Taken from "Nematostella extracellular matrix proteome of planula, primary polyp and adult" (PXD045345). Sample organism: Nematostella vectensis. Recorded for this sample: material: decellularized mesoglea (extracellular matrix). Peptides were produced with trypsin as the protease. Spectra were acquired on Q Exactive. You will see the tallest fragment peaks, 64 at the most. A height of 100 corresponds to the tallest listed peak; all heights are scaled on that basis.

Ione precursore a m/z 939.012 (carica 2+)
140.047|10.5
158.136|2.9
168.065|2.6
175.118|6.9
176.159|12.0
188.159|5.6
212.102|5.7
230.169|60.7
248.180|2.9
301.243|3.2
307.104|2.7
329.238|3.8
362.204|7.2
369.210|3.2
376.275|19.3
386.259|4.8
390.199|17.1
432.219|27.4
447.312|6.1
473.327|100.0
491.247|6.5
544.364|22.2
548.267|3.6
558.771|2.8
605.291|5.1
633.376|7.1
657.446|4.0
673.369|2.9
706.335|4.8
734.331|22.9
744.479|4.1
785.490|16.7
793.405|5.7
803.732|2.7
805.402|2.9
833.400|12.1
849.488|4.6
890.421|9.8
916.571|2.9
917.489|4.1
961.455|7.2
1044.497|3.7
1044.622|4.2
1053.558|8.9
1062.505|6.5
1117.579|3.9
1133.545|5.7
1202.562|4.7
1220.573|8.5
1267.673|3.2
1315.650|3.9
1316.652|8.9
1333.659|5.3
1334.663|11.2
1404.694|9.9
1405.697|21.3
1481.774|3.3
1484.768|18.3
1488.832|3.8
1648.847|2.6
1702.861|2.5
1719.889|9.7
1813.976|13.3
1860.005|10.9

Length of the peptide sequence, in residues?
Number of residues: 15.

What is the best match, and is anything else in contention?
(+229.16)-C(+57.02)TGGEVGATASLAPK(+229.16) (0.99)

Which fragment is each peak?
y2 (473.33); intact tag (230.17); b5 (734.33); y3 (544.36); y1 (376.28); b1 (390.20); b6 (833.40); b13 (1404.69); b7 (890.42); b11 (1220.57); b8 (961.46); a1 (362.20); b9 (1062.51); b2 (491.25); b10 (1133.55); b12 (1333.66); b4 (605.29); a5 (706.34); b11-H2O (1202.56); y9 (1044.62); y5 (744.48); y4 (657.45); b12-H2O (1315.65); b9-H2O (1044.50); b3 (548.27); int SLAP (369.21); y7 (916.57); a6 (805.40)

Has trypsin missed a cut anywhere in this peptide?
No missed cleavages.

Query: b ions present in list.
b1, b2, b3, b4, b5, b6, b7, b8, b9, b10, b11, b12 and b13.